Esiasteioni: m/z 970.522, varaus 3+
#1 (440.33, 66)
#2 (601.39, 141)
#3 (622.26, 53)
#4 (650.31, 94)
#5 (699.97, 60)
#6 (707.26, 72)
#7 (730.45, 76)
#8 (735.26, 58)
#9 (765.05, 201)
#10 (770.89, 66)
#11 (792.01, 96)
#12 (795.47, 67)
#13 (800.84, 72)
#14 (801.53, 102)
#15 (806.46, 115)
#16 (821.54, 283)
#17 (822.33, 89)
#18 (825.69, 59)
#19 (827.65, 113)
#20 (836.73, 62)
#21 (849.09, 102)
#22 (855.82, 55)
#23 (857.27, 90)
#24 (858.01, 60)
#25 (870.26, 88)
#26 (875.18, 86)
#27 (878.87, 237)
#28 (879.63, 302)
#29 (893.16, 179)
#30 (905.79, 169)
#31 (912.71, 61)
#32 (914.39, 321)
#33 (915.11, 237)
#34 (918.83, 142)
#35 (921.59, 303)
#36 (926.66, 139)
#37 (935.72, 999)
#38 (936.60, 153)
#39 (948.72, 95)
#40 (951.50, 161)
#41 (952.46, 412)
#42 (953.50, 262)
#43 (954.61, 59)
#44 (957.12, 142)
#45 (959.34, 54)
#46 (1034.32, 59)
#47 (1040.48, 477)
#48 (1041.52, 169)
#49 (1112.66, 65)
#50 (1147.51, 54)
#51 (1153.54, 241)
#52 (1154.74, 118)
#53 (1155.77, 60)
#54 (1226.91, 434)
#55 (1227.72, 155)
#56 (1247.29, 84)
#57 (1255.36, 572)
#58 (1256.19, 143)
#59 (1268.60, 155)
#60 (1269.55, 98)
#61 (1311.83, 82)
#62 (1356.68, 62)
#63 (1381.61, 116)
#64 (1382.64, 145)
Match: GVMLGPDQHVILHMLDIAPAAEALNGVK (99%)
PTMs: none | Molecular formula: C129H213N35O37S2 | Explained intensity: 57% | Bond coverage: 14 of 27 | Organism: Pisum sativum
Assigned peaks: b17++ (935.72), y24++ (1255.36), y11+ (1040.48), y23++ (1226.91), y10-NH3+ (952.46), b15++ (821.54), y10-NH3+ isotope (953.50), y12+ (1153.54), b16++ (878.87), b14++ (765.05), y11+ isotope (1041.52), y10-H2O+ or y27+++ (951.50), y13+ (1268.60), b27++ (1382.64), y6+ (601.39), b17-H2O++ (926.66), y12+ isotope (1154.74), y14+ (1381.61), y8+ (801.53), y13+ isotope (1269.55), b24++ (1247.29), y25++ (1311.83), y7+ (730.45), b10+ (1034.32), b11+ (1147.51)

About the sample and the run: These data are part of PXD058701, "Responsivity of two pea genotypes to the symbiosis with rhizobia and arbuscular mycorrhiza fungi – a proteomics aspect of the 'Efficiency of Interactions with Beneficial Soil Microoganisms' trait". The sample was obtained from Lathyrus oleraceus. Roots ground frozen, phenol extraction with methanol/ammonium acetate precipitation, TCEP/iodoacetamide, trypsin digestion, C18 stage-tip cleanup; label-free nanoLC (PepMap C18) DDA on LTQ-Orbitrap XL. Sample conditions: strain: k-8274 (cv. Vendevil, highly responsive); material: root; treatment: Rhizobium leguminosarum bv. viciae RCAM 1026 + arbuscular mycorrhizal fungi; time: 4 weeks growth; medium: non-sterile soil. The proteins underwent trypsin digestion. How were the ions fragmented? By CID. Fragment masses are of low resolution, good to about 0.5 m/z.